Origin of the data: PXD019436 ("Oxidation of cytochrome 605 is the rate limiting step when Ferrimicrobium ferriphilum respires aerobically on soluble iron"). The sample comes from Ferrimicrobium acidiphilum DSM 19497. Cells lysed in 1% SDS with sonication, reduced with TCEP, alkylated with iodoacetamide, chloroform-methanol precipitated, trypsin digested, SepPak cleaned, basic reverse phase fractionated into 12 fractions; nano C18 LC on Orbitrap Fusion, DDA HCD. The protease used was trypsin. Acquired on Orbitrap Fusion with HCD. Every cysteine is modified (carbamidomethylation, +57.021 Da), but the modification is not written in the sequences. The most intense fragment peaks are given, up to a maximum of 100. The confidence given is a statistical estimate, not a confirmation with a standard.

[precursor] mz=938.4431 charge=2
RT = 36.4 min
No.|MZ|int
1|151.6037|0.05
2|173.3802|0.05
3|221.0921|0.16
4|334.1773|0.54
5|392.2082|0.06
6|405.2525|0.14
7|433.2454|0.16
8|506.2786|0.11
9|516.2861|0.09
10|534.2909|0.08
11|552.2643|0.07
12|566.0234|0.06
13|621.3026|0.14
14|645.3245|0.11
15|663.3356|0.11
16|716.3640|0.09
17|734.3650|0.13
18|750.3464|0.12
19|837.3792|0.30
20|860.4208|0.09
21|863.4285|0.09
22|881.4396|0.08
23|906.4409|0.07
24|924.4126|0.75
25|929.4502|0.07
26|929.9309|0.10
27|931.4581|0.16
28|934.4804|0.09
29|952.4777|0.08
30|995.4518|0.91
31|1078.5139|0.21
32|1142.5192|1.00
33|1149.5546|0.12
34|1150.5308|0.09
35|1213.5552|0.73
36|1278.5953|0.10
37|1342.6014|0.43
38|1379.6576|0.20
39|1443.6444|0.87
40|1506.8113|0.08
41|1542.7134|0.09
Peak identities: 221.0921 (b2+), 334.1773 (b3+), 405.2525 (a4+), 433.2454 (b4+), 506.2786 (y4+), 516.2861 (b5-H2O+), 534.2909 (b5+), 621.3026 (y5+), 645.3245 (b6-H2O+), 663.3356 (b6+), 716.3640 (b7-H2O+), 734.3650 (b7+), 750.3464 (y6+), 837.3792 (y7+), 863.4285 (b8-H2O+), 881.4396 (b8+), 906.4409 (precursor-CH4SO++), 924.4126 (y8+), 929.4502 (precursor-H2O++), 929.9309 (precursor-NH3++), 952.4777 (b9+), 995.4518 (y9+), 1078.5139 (y10-CH4SO+), 1142.5192 (y10+), 1149.5546 (y11-CH4SO+), 1213.5552 (y11+), 1278.5953 (y12-CH4SO+), 1342.6014 (y12+), 1443.6444 (y13+), 1542.7134 (y14+)
Assignment: YGLVTEAFASSEDLM[+15.9949]AR, probability 99%
Formula: C81H126N20O29S
Intensity explained: 89%
Bond coverage: 12 of 16
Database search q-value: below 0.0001
Protein: 2,3-dehydroadipyl-CoA hydratase (paaF1, A0A0D8FZ04)
Observed mass: 1874.872 Da